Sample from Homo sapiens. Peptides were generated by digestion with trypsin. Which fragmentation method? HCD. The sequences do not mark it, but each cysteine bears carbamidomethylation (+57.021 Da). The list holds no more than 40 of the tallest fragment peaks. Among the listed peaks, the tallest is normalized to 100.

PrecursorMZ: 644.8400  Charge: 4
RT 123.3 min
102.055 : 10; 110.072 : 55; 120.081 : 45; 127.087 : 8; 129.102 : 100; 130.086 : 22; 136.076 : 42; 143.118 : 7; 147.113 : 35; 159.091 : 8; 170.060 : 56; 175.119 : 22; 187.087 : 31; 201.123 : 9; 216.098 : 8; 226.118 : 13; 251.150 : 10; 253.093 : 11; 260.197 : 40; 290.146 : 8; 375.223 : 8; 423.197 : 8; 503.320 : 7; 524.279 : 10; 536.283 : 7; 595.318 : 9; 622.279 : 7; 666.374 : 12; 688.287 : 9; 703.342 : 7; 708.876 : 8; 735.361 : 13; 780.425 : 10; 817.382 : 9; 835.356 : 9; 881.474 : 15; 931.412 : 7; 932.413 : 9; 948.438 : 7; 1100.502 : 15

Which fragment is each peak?
y1 = 147.113; y2 = 260.197; y3 = 375.223; y4 = 503.320; y5 = 666.374; y6 = 780.425; y7 = 881.474; y12^2 = 708.876; b6 = 688.287; b7 = 835.356; b8 = 948.438; b13^2 = 735.361; y1-H2O = 129.102; y1-NH3 = 130.086; b8-NH3 = 931.412; internal TN = 216.098; internal IH = 251.150; internal HN(deam) = 253.093; internal IHN(deam)G = 423.197; imm E = 102.055; imm H = 110.072; imm F = 120.081; imm Y = 136.076

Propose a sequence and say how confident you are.
SDKNNEFIVIHN(deam)GIITNYKDLK (firm, 99%)